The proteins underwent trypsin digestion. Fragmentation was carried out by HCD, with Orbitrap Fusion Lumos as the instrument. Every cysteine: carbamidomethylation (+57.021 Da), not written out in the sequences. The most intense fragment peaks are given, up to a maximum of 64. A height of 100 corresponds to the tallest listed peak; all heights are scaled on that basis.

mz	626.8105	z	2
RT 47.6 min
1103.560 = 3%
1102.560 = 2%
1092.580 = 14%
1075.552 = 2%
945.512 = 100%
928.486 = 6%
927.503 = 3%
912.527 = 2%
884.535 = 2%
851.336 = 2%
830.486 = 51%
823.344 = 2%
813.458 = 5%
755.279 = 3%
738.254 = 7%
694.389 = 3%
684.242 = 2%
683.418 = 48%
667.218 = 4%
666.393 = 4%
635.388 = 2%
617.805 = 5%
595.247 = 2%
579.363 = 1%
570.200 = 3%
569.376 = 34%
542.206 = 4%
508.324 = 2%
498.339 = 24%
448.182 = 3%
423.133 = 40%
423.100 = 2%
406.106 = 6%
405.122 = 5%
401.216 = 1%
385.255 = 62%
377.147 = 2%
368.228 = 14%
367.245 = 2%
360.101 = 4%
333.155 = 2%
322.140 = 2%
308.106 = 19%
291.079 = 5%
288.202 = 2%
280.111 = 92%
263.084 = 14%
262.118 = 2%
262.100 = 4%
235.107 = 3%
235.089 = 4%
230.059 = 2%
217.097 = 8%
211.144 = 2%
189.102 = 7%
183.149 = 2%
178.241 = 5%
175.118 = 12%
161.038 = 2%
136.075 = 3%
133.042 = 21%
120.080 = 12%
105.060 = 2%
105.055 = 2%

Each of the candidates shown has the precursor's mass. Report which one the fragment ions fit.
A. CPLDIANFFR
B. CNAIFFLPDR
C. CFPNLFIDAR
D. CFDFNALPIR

D. The number of matched b and y ions is 2 for A, 2 for B, 4 for C and 14 for D.

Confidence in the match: 99%
Ion assignments: imm F at 120.080 | a1+ at 133.042 | y1+ at 175.118 | internal LP-CO at 183.149 | internal LP at 211.144 | internal FN at 262.118 | a2+ at 280.111 | y2+ at 288.202 | b2+ at 308.106 | internal FNA at 333.155 | y3-H2O+ at 367.245 | y3-NH3+ at 368.228 | internal DFN at 377.147 | y3+ at 385.255 | b3-H2O+ at 405.122 | b3+ at 423.133 | internal DFNA at 448.182 | y4+ at 498.339 | a4+ at 542.206 | y5+ at 569.376 | b4+ at 570.200 | prec-H2O++ at 617.805 | y6-NH3+ at 666.393 | b5-NH3+ at 667.218 | y6+ at 683.418 | b5+ at 684.242 | b6-NH3+ at 738.254 | b6+ at 755.279 | y7-NH3+ at 813.458 | y7+ at 830.486 | b7-NH3+ at 851.336 | y8-H2O+ at 927.503 | y8-NH3+ at 928.486 | y8+ at 945.512 | y9-NH3+ at 1075.552 | y9+ at 1092.580